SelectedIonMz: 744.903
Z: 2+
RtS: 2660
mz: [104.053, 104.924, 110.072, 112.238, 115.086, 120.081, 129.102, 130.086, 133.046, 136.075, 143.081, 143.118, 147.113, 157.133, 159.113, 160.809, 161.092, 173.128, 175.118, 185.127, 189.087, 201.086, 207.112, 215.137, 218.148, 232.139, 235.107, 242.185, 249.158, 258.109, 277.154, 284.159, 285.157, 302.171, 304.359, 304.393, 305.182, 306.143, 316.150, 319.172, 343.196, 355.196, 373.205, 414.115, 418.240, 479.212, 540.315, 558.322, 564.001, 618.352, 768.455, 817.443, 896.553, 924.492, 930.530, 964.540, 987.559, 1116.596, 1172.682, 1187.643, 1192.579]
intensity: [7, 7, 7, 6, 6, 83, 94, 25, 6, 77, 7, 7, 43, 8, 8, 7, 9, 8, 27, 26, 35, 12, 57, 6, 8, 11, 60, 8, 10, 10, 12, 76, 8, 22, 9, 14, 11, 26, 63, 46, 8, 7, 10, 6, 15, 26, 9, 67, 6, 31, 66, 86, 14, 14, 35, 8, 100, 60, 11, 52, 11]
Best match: TSIAEGLAQSIVSGR [very strong]
PTMs: none
Calculated monoisotopic mass: 1487.7944 Da
Matched intensity: 39%
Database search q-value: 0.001
Protein: Clp R domain-containing protein (PCOR1329_LOCUS84172, A0ABN9YAV7)
Order not shown by the fragments: T1-S2, A8-Q9, S10-I11
Fragment assignments: 175.12 y_1 | 232.14 y_2 | 319.17 y_3 | 418.24 y_4 | 618.35 y_6 | 817.44 y_8 | 930.53 y_9 | 987.56 y_10 | 1116.60 y_11 | 1187.64 y_12 | 189.09 b_2 | 302.17 b_3 | 373.21 b_4 | 284.16 b_3-18 | 355.20 b_4-18 | 161.09 a_2 | 258.11 internal-AEG

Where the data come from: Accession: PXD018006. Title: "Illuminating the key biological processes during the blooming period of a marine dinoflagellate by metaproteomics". Taxonomy: Prorocentrum donghaiense. The sample: material: cells (field phytoplankton); setting: coastal sea, dinoflagellate bloom area; extract: tryptic peptides, high-pH reversed-phase fraction. The enzyme used for digestion was trypsin. Setup: Q Exactive HF, HCD.